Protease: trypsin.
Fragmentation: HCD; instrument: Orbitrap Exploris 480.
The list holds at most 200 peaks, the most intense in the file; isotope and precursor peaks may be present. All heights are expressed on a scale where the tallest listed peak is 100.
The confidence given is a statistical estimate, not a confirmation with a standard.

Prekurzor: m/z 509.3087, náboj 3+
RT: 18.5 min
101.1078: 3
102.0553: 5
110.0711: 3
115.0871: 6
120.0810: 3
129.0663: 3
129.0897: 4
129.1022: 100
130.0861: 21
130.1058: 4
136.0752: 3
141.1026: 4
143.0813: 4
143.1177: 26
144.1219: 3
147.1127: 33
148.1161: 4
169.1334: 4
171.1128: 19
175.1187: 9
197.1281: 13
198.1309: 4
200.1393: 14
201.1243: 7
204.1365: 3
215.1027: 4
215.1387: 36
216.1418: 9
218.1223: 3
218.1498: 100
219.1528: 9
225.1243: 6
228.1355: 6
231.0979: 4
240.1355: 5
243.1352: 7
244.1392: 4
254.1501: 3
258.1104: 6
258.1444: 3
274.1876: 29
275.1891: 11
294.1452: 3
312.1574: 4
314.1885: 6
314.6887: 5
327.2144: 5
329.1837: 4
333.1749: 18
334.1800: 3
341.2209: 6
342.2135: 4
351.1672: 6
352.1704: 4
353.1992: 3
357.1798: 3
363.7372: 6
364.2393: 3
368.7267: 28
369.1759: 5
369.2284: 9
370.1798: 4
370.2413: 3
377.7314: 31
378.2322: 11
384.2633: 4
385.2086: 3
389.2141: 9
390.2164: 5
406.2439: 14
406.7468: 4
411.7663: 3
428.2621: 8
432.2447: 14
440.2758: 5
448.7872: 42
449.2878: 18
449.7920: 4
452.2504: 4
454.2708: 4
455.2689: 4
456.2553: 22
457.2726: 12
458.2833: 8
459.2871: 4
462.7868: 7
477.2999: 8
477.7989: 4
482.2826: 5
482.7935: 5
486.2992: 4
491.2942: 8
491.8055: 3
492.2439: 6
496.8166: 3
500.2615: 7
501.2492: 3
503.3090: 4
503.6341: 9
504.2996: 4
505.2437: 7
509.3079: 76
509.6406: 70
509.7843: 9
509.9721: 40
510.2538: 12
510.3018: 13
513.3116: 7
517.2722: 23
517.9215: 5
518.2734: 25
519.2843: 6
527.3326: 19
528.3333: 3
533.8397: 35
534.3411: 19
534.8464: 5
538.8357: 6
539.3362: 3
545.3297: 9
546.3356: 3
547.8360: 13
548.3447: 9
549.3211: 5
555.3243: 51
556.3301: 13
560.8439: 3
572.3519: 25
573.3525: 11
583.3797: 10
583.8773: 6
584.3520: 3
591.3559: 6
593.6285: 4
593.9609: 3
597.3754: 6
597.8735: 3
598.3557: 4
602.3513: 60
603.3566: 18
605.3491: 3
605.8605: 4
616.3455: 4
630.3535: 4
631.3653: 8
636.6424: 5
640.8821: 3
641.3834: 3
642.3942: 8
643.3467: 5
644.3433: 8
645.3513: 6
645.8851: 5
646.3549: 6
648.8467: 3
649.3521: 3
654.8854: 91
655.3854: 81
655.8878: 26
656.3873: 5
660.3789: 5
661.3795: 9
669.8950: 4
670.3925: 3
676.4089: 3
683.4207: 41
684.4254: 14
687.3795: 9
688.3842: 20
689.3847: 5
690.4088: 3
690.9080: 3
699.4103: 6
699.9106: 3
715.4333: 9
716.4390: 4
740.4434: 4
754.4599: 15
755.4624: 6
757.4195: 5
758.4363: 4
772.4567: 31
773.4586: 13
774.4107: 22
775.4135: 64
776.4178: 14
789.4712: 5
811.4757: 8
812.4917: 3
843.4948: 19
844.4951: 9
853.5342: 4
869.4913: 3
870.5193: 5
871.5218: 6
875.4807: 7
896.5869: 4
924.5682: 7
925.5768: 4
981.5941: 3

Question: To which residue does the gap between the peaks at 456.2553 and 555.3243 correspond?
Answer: The residue matching the gap of 99.0690 is valine (V), residue mass 99.0684.

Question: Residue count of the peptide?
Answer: Length: 15 residues.

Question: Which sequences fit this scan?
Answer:
* AVREVKAGLGLVDAK | almost certain, 99%

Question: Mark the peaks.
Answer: 147.1127 y1, 218.1498 y2, 333.1749 y3, 432.2447 y4, 545.3297 y5, 602.3513 y6, 715.4333 y7, 772.4567 y8, 843.4948 y9, 486.2992 y10^2, 171.1128 b2, 327.2144 b3, 456.2553 b4, 555.3243 b5, 683.4207 b6, 342.2135 b6^2, 754.4599 b7, 377.7314 b7^2, 811.4757 b8, 406.2439 b8^2, 924.5682 b9, 462.7868 b9^2, 981.5941 b10, 491.2942 b10^2, 547.8360 b11^2, 597.3754 b12^2, 654.8854 b13^2, 690.4088 b14^2, 129.1022 y1-H2O, 130.0861 y1-NH3, 200.1393 y2-H2O, 201.1243 y2-NH3, 591.3559 y12-H2O^2, 669.8950 y13-NH3^2, 368.7267 b7-H2O^2, 454.2708 b9-NH3^2, 538.8357 b11-H2O^2, 645.8851 b13-H2O^2, 143.1177 a2, 428.2621 a4, 527.3326 a5, 503.3090 prec-H2O^3, 503.6341 prec-NH3^3, 509.3079 prec^3, 129.0663 AG internal, 215.1027 VD internal, 228.1355 GLG internal, 341.2209 GLGL internal, 385.2086 GLVD internal, 513.3116 REVK internal, 101.1078 imm K, 102.0553 imm E, 130.1058 y1-H2O+i, 144.1219 a2+i, 148.1161 y1+i, 219.1528 y2+i, 334.1800 y3+i, 369.2284 b7-H2O^2+i, 378.2322 b7^2+i, 406.7468 b8^2+i, 509.6406 prec^3+i, 509.9721 prec^3+2i, 510.3018 prec^3+3i, 528.3333 a5+i, 539.3362 b11-H2O^2+i, 546.3356 y5+i, 556.3301 b5+i, 597.8735 b12^2+i, 603.3566 y6+i, 655.3854 b13^2+i, 655.8878 b13^2+2i, 656.3873 b13^2+3i, 670.3925 y13-NH3^2+i, 684.4254 b6+i, 690.9080 b14^2+i, 716.4390 y7+i, 755.4624 b7+i, 773.4586 y8+i, 844.4951 y9+i, 925.5768 b9+i

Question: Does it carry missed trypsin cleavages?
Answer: 2, C-terminal to R3 and K6.

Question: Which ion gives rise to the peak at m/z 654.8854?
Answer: Identity of m/z 654.8854: b13^2 - the first 13 residues (AVREVKAGLGLVD), charge 2+.

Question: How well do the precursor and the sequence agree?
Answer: The mass error is +3.6 ppm, as the calculated m/z is 509.3069.

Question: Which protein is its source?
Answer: Large ribosomal subunit protein bL12 (rplL, B2UQY3), residues 74 to 88.